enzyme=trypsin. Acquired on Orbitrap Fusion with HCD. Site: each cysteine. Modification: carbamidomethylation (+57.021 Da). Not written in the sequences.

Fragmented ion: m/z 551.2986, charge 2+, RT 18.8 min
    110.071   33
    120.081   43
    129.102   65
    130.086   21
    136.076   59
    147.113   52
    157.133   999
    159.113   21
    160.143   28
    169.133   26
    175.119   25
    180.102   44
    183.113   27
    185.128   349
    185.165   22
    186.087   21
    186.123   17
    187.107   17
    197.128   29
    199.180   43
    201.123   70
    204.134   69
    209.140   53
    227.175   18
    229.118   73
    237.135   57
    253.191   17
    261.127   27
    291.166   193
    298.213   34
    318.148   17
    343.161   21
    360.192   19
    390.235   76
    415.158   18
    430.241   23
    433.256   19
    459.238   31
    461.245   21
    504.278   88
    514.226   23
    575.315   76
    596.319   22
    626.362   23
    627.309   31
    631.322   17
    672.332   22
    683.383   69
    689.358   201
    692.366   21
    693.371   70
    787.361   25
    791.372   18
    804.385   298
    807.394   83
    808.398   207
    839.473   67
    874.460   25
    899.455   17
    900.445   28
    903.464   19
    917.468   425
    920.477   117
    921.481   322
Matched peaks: 147.113 = y1 | 204.134 = y2 | 291.166 = y3 | 390.235 = y4 | 504.278 = y5 | 575.315 = y6 | 689.358 = y7 | 804.385 = y8 | 917.468 = y9 | 459.238 = y9^2 | 185.128 = b2 | 298.213 = b3 | 129.102 = y1-18 | 130.086 = y1-17 | 186.123 = y2-18 | 187.107 = y2-17 | 672.332 = y7-17 | 787.361 = y8-17 | 899.455 = y9-18 | 900.445 = y9-17 | 157.133 = a2 | 186.087 = internal-NA | 199.180 = internal-IL-28 | 201.123 = internal-LD-28 | 227.175 = internal-IL | 229.118 = internal-LD | 343.161 = internal-LDN | 415.158 = internal-DNAN
Proposed peptide: AILDNANVSGK
Reliability: 99%
Intensity explained: 66%; Bond coverage: 9 of 10; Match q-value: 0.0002; Measured neutral mass: 1100.583 Da